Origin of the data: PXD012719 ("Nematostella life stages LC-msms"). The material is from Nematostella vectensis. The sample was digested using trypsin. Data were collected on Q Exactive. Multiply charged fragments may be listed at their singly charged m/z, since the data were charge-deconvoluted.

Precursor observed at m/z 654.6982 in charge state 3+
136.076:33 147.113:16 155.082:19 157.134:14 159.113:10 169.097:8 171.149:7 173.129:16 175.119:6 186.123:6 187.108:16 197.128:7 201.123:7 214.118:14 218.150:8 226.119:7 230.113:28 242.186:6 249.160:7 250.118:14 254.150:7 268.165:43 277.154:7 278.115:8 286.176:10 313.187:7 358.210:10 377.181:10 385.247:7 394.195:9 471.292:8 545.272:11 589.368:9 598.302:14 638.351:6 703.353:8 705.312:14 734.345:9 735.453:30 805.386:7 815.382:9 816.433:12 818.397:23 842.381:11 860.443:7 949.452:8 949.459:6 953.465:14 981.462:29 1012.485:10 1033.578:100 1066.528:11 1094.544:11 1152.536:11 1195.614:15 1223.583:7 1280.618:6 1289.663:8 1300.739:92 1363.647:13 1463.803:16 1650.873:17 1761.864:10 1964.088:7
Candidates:
* VSVVNYPGLPSNPGHLIAK (prob. 99%)
Modified residues: none
Chemical formula: C90H144N24O25
Precursor mass error: -0.3 ppm
Matched intensity: 52%
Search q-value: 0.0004
Protein match: Uncharacterized protein (NEMVEDRAFT_v1g242678, A7S3X8)
Organism: Nematostella vectensis
Observed mass: 1961.073 Da
Order taken from the database: V1-S2, P7-G8, P10-N12, P13-I17
What each peak is:
1033.58 → y10
1300.74 → y13
268.17 → b3-H2O
136.08 → imm. Y
735.45 → y7
155.08 → int(PG)
187.11 → b2
147.11 → y1
1463.80 → y14
250.12 → int(NY-CO)
214.12 → int(VN)
816.43 → b8
159.11 → a2
286.18 → b3
377.18 → int(VNY)
278.12 → int(NY)
218.15 → y2
169.10 → b2-H2O
313.19 → int(VVN)
201.12 → y2-NH3
385.25 → b4
186.12 → int(VN-CO)